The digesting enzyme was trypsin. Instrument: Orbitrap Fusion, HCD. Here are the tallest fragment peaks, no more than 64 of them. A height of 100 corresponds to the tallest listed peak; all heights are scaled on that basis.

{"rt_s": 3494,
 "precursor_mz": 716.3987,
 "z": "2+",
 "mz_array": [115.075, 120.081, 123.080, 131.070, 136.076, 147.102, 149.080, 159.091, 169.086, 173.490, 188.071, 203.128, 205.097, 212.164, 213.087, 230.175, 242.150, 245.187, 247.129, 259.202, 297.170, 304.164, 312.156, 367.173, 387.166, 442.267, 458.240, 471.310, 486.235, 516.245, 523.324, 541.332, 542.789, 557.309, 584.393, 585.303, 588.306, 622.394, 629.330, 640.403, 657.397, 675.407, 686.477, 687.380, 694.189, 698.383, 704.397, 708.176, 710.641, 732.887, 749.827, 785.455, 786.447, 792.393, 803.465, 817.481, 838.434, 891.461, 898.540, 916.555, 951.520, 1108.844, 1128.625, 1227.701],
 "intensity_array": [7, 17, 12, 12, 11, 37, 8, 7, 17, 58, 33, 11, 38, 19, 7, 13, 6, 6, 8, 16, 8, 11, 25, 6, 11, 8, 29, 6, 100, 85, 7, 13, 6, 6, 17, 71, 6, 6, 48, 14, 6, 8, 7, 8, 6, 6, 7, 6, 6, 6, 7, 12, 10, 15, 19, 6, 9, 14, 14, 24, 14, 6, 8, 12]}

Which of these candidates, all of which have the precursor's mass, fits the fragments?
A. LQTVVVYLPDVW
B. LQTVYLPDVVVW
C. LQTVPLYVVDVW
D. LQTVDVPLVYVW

A - LQTVVVYLPDVW. b and y ion matches: 14 for A, 6 for B, 6 for C and 6 for D.

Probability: 99%
Identified fragments: y4 (516.245), y5 (629.330), y1 (205.097), internal-PDV (312.156), b8 (916.555), b7 (803.465), y6 (792.393), b8-H2O (898.540), b6 (640.403), y7 (891.461), b5 (541.332), b7-H2O (785.455), b11 (1227.701), imm Y (136.076), y2 (304.164), b7-NH3 (786.447), b4 (442.267), b10 (1128.625), b5-H2O (523.324), imm W (159.091), b2 (242.150), b6-H2O (622.394)